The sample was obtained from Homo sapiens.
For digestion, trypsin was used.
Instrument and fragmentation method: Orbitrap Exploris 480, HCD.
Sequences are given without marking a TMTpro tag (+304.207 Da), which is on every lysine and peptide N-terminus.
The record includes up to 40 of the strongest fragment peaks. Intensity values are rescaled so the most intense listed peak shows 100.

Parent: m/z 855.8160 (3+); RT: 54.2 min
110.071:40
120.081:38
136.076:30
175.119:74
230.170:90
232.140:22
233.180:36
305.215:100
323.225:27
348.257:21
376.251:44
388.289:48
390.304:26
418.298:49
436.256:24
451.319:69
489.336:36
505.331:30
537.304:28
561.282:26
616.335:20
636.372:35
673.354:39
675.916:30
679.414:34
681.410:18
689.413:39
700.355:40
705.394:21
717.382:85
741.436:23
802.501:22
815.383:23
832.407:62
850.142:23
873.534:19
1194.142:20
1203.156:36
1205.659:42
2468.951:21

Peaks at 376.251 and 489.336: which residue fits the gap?
Spacing 113.085 -> leucine or isoleucine (L/I), residue mass 113.084.

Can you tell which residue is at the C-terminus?
That is arginine (R).

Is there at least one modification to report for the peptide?
Negative.

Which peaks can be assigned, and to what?
m/z 175.119: y(1)
m/z 232.140: y(2)
m/z 616.335: y(5)
m/z 717.382: y(6)
m/z 832.407: y(7)
m/z 376.251: b(1)
m/z 489.336: b(2)
m/z 689.413: b(4)
m/z 802.501: b(5)
m/z 873.534: b(6)
m/z 700.355: y(6)-17
m/z 815.383: y(7)-17
m/z 348.257: a(1)
m/z 850.142: prec-17^3
m/z 305.215: whole tag

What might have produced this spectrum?
- ALAEIAKAELDDTPMRGR | confident

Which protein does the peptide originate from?
Splicing factor, proline- and glutamine-rich (SFPQ, P23246), residues 343 to 360.

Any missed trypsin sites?
The missed-cleavage count is 2, with no cut after K7 and R16.

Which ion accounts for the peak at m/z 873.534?
Ion: b(6). m/z: 873.534. Corresponds to the first 6 residues (ALAEIA), charge 1+.

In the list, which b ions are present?
b1, b2, b4, b5 and b6.